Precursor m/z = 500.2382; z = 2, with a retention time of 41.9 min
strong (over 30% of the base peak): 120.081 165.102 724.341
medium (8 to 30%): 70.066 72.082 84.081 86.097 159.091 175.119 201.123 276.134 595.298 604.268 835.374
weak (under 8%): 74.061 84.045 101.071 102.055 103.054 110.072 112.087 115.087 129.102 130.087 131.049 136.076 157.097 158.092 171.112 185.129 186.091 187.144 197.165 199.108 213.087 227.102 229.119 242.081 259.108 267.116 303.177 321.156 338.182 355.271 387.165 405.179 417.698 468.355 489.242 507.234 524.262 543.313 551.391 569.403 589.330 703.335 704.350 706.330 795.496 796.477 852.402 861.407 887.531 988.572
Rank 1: FQEAWYR (confidence 99%)
PTMs: none
Theoretical neutral mass: 998.4610 Da
Bond coverage: 6 of 6
Protein's organism: Myxococcus xanthus
Precursor neutral mass: 998.462 Da
Order not shown by the fragments: none
Identified fragments: {"175.119": "y1", "338.182": "y2", "524.262": "y3", "595.298": "y4", "724.341": "y5", "852.402": "y6", "276.134": "b2", "405.179": "b3", "158.092": "y1-NH3", "321.156": "y2-NH3", "507.234": "y3-NH3", "706.330": "y5-H2O", "835.374": "y6-NH3", "417.698": "y6-H2O^2+", "259.108": "b2-NH3", "387.165": "b3-H2O", "84.045": "imm E-H2O", "101.071": "imm Q", "102.055": "imm E", "112.087": "imm R-NH3", "120.081": "imm F", "136.076": "imm Y", "159.091": "imm W"}

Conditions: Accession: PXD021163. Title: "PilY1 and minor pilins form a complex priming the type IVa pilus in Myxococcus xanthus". Species of origin: Myxococcus xanthus DK 1622. Sample conditions: strain: DK1622 derivative. The enzyme used for digestion was trypsin. The experiment used Q Exactive as its mass spectrometer.